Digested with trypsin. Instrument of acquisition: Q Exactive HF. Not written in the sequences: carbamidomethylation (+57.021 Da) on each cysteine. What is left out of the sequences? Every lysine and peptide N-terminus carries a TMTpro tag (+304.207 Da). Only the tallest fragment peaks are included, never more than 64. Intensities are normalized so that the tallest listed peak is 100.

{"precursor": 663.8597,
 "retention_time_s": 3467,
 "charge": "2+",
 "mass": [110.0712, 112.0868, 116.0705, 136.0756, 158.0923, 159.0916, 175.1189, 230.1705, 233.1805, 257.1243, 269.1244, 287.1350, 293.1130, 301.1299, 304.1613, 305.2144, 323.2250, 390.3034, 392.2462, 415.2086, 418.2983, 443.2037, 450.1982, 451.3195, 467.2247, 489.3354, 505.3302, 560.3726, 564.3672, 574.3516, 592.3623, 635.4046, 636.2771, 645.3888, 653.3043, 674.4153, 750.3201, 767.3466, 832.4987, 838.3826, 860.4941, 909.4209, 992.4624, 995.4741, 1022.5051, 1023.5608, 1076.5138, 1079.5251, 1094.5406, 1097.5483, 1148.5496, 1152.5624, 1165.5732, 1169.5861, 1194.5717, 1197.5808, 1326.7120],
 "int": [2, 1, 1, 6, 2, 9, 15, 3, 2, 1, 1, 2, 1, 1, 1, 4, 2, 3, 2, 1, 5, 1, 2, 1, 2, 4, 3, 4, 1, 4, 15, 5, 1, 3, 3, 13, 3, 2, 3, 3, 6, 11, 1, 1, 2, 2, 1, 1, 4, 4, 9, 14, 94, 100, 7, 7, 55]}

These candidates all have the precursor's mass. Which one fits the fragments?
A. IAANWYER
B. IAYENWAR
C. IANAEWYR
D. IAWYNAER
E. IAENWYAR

Answer: A, IAANWYER. Totals of matched b and y ions: 13 for A, 5 for B, 7 for C, 7 for D and 5 for E.

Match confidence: 0.99
Fragment matches: R-NH3 immonium (112.0868), Y immonium (136.0756), y1-NH3 (158.0923), W immonium (159.0916), y1 (175.1189), int AAN (257.1243), y2-NH3 (287.1350), y2 (304.1613), whole tag (305.2144), a1 (390.3034), b1 (418.2983), int AANW (443.2037), y3-NH3 (450.1982), y3 (467.2247), b2 (489.3354), b3 (560.3726), y4-NH3 (636.2771), y4 (653.3043), b4 (674.4153), y5-NH3 (750.3201), y5 (767.3466), a5 (832.4987), y6 (838.3826), b5 (860.4941), y7 (909.4209), b6 (1023.5608), prec (1326.7120)